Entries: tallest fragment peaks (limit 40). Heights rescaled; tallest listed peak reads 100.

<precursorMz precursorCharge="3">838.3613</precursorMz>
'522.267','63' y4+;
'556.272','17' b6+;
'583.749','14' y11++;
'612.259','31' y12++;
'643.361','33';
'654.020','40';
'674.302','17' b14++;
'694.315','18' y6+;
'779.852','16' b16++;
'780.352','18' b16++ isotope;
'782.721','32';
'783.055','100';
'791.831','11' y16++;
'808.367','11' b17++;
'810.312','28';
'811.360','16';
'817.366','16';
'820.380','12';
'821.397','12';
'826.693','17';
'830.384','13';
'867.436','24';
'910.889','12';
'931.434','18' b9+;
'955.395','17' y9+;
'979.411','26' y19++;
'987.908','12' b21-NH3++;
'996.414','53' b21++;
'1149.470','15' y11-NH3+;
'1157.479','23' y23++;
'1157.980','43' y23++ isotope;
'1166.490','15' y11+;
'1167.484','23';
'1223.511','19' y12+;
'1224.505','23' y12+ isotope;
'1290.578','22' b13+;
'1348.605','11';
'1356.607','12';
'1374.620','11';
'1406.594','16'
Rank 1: KAPGSDPFMSSGQGPNGGM[Oxidation]GDPYSR - 0.90
PTMs: oxidation on M19
Molecular formula: C104H157N31O38S2
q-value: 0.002
Protein: AT-rich interactive domain-containing protein 1A (Arid1a, A2BH40)
Location: 1239-1263
Measured neutral mass: 2512.062 Da

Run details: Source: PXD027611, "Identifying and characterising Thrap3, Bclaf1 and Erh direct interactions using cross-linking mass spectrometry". Sample organism: Mus musculus. Recorded for this sample: strain: mouse embryonic stem cells; material: nuclear extract; treatment: DSSO cross-linking; extract: anti-ARID1A immunoprecipitation, high-pH reversed-phase fractionated. The digesting enzyme was trypsin. Instrument: Orbitrap Fusion Lumos; fragmentation: CID.